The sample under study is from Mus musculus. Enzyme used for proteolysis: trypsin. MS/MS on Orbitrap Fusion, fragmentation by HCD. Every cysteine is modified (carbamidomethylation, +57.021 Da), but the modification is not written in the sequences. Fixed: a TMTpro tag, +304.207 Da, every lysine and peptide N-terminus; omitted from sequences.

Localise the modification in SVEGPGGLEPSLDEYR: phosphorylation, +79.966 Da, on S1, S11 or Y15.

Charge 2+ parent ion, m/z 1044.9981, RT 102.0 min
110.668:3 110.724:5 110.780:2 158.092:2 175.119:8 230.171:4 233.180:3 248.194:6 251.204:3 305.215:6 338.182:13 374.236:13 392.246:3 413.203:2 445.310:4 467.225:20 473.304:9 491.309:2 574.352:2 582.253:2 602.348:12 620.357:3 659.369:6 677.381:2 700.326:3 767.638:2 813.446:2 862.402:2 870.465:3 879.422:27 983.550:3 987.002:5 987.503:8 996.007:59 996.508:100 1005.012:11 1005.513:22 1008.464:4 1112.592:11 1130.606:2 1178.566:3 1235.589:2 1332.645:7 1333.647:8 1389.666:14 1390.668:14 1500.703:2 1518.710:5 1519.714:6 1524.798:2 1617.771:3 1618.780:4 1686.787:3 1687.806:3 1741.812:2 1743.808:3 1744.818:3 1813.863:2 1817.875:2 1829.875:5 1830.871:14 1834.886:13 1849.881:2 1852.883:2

Putting the modification on S1 matches y7 at 879.422, y12 at 1332.645 and y13 at 1389.666; putting it on S11 does not. Putting the modification on S1 matches y3 at 467.225, y7 at 879.422 and y13 at 1389.666; putting it on Y15 does not. S1 is the modified position, so the peptide reads S(ph)VEGPGGLEPSLDEYR.

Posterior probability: 99%
Ions assigned: 158.092 -> y1-NH3, 175.119 -> y1, 305.215 -> intact tag, 338.182 -> y2, 413.203 -> int PSLD, 467.225 -> y3, 473.304 -> b2-H3PO4, 582.253 -> y4, 602.348 -> b3-H3PO4, 659.369 -> b4-H3PO4, 700.326 -> b3, 813.446 -> b6-H3PO4, 862.402 -> y7-NH3, 870.465 -> b7-H3PO4, 879.422 -> y7, 983.550 -> b8-H3PO4, 996.007 -> parent-H3PO4++, 996.508 -> parent-H3PO4++ iso1, 1008.464 -> y8, 1112.592 -> b9-H3PO4, 1178.566 -> y10, 1235.589 -> y11, 1332.645 -> y12, 1333.647 -> y12 iso1, 1389.666 -> y13, 1390.668 -> y13 iso1, 1500.703 -> y14-H2O, 1518.710 -> y14, 1519.714 -> y14 iso1, 1524.798 -> b13-H3PO4, 1617.771 -> y15, 1618.780 -> y15 iso1